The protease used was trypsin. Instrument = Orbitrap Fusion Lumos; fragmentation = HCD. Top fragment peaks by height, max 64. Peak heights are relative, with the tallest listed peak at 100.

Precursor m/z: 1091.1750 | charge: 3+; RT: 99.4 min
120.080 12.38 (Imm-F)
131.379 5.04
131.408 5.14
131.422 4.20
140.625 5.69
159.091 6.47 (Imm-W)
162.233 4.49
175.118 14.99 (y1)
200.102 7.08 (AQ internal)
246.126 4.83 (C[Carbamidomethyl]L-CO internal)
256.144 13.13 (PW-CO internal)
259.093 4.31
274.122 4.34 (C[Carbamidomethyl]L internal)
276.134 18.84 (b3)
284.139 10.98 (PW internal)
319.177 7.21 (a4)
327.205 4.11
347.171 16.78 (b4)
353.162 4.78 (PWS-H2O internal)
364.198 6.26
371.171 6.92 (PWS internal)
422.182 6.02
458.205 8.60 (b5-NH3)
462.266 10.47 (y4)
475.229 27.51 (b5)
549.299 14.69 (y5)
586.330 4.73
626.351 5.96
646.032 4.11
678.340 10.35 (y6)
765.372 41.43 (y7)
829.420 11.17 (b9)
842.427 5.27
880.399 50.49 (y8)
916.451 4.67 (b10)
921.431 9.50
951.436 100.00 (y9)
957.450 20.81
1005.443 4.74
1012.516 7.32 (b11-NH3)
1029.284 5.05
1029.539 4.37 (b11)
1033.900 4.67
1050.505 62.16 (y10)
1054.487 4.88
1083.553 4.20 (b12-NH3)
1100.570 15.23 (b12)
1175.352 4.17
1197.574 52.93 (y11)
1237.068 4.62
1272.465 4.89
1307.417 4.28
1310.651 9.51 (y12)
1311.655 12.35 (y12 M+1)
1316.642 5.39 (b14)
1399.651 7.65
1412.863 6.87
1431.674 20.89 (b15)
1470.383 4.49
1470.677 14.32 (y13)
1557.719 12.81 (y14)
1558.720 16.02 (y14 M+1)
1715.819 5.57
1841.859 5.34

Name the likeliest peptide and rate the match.
AGFAQPSGLSLASEDPWSC[Carbamidomethyl]LFVADSESSTVR
Match probability: 0.99

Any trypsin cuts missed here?
No missed sites.

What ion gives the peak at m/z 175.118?
The peak at m/z 175.118 is the ion y1, which here means the last residue (R), charge 1+.

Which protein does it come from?
NHL repeat-containing protein 2 (NHLRC2, Q8NBF2), residues 407 to 437.